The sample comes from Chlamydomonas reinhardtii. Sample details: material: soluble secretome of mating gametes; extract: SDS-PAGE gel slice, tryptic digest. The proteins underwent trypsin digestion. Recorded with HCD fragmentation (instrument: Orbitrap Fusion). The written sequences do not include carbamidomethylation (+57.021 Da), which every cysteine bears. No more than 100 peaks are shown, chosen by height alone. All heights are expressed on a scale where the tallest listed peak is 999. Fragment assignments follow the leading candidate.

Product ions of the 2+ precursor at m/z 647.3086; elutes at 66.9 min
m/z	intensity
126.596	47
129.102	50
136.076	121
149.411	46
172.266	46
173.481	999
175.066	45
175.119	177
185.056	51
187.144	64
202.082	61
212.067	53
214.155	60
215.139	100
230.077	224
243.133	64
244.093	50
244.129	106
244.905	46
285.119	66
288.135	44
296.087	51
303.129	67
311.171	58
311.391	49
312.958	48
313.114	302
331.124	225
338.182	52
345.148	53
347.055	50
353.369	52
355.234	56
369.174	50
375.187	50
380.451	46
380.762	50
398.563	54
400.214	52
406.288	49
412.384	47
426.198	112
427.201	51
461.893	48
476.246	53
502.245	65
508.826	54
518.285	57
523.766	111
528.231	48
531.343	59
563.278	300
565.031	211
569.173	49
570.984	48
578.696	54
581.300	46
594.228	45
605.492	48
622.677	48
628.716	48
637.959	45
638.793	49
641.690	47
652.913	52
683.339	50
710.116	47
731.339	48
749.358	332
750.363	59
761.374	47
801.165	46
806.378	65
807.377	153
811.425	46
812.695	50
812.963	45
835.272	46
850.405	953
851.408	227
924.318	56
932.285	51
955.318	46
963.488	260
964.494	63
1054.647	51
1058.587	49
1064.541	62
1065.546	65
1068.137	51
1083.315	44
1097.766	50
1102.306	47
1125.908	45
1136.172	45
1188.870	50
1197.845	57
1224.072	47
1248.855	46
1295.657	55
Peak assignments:
850.405 y7
749.358 y6
313.114 b3-H2O
563.278 y5
963.488 y8
851.408 y7 isotope
331.124 b3
230.077 b2
175.119 y1
426.198 b4-H2O
523.766 y9-H2O++
303.129 a3
1065.546 y9 isotope
964.494 y8 isotope
1064.541 y9
202.082 a2
750.363 y6 isotope
212.067 b2-H2O
476.246 y4
427.201 b4-H2O isotope
375.187 y6++
638.793 prec-NH3++
731.339 b6
528.231 b5-NH3
Suggested sequence: DNTITWSSVDR - 0.99
Precursor error: +2.3 ppm; Share of listed intensity explained: 43%; Measured neutral mass: 1292.603 Da; Residues whose order the peaks leave open: D1-N2, S8-D10